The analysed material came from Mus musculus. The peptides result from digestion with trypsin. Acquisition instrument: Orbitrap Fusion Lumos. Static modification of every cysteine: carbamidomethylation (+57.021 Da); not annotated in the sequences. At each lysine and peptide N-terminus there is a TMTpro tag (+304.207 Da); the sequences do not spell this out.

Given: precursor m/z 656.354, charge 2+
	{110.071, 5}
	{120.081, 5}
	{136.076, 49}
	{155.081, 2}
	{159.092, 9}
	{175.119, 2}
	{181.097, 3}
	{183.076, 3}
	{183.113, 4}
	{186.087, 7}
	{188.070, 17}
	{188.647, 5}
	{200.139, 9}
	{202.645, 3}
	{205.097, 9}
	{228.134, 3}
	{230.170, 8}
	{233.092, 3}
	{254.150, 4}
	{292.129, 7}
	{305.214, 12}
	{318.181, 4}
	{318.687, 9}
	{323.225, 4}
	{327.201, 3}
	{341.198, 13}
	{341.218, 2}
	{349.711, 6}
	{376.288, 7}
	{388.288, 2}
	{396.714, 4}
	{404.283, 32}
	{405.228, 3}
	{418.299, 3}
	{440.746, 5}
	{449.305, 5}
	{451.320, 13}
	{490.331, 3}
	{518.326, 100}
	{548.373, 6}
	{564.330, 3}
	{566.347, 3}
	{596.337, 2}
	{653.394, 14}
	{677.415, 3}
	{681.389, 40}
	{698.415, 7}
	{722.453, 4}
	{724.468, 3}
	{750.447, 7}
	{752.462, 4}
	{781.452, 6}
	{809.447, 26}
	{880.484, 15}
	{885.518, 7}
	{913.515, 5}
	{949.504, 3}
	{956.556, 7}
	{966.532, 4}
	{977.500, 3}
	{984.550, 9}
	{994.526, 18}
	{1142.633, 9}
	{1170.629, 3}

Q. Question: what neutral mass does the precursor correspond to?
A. Mass (neutral) 1310.693 Da, computed as (m/z − 1.00728) × 2.

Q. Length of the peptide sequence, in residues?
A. It contains 8 residues.

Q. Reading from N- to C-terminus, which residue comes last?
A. W = tryptophan.

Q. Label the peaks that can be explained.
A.
205.097: y1 +W
318.181: y2 +I
404.283: b1 +V
518.326: b2 +N
681.389: b3 +Y
809.447: b4 +Q
880.484: b5 +A
994.526: b6 +N
977.500: b6-NH3
376.288: a1
490.331: a2
653.394: a3
781.452: a4
966.532: a6
186.087: AN internal
200.139: NI-CO internal
228.134: NI internal
292.129: YQ internal
136.076: imm. Y
159.092: imm. W
305.214: whole tag

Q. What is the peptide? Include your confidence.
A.
1. VNYQANIW [0.99]

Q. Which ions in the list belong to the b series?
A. b1, b2, b3, b4, b5 and b6.